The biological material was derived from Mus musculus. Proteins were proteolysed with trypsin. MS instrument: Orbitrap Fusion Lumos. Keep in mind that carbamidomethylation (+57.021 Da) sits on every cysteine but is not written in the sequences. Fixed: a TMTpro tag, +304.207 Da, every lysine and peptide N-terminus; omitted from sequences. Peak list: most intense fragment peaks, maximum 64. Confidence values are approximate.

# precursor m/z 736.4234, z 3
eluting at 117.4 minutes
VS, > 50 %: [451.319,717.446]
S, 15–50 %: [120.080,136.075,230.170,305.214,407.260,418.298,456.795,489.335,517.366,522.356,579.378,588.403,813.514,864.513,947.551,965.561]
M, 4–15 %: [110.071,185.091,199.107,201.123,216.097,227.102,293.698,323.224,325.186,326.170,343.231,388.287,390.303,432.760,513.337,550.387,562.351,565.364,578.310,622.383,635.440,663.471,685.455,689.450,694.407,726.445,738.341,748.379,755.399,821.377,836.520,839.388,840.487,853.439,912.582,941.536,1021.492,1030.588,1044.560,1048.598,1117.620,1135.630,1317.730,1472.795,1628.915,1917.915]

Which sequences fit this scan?
LVAEFTTSLTNFQK (0.99)

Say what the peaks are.
120.080 is F immonium, 201.123 is internal SL, 216.097 is internal TN, 305.214 is intact tag, 390.303 is a1, 418.298 is b1, 451.319 is y1, 517.366 is b2, 562.351 is y2-NH3, 579.378 is y2, 588.403 is b3, 689.450 is a4, 717.446 is b4, 726.445 is y3, 836.520 is a5, 840.487 is y4, 864.513 is b5, 941.536 is y5, 947.551 is b6-H2O, 965.561 is b6, 1048.598 is b7-H2O, 1135.630 is b8-H2O, 1472.795 is y10-H2O
Probable second peptide in the scan: LAPVQVLEYGEAIAK (3+), giving 489.335 is b2, 522.356 is y2, 635.440 is y3, 685.455 is b4, 813.514 is b5, 912.582 is b6